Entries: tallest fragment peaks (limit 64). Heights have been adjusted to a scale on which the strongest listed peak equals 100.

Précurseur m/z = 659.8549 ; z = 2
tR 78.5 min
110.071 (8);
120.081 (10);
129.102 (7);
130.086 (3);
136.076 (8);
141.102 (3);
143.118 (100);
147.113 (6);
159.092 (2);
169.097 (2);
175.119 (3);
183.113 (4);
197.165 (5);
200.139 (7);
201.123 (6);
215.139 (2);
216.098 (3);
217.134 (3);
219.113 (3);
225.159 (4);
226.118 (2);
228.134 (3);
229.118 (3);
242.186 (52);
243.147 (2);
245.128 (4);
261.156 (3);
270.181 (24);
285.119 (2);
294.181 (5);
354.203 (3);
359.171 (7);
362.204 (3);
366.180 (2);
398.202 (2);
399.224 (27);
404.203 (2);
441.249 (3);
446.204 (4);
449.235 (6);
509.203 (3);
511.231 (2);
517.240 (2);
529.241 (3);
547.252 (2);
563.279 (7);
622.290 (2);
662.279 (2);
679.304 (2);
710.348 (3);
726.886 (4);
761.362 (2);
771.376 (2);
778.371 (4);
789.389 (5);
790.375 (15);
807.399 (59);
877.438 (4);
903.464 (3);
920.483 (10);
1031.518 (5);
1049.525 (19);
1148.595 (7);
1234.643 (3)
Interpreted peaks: 120.081: Imm-F | 129.102: y(1)-H2O | 130.086: y(1)-NH3 | 143.118: a(1) | 147.113: y(1) | 201.123: int VE-CO | 216.098: int TN | 217.134: int PF-CO | 229.118: int VE | 242.186: a(2) | 243.147: y(2)-H2O | 245.128: int PF | 261.156: y(2) | 270.181: b(2) | 359.171: int PFN | 362.204: y(3) | 399.224: b(3) | 404.203: y(7)++ | 446.204: int PFNS | 449.235: y(4) | 547.252: int PFNST | 563.279: y(5) | 710.348: y(6) | 789.389: y(7)-H2O | 790.375: y(7)-NH3 | 807.399: y(7) | 903.464: y(8)-NH3 | 920.483: y(8) | 1031.518: y(9)-H2O | 1049.525: y(9) | 1148.595: y(10)
Candidates:
* (+57.02)-IVEIPFNSTNK	0.85
Elemental formula: C59H95N15O19; Bond coverage: 10 of 10; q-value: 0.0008; Protein's organism: Bos taurus; Precursor neutral mass: 1317.695 Da

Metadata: The sample material stems from Bos taurus. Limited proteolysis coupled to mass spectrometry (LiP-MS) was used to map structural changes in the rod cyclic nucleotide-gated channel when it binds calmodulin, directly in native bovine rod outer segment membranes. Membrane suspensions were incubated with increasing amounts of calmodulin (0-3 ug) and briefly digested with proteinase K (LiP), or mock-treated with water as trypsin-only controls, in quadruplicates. Sample conditions: material: rod outer segment membranes. Proteins were cut into peptides with trypsin. For these measurements the instrument was Orbitrap Exploris 480 and fragmentation was done by HCD.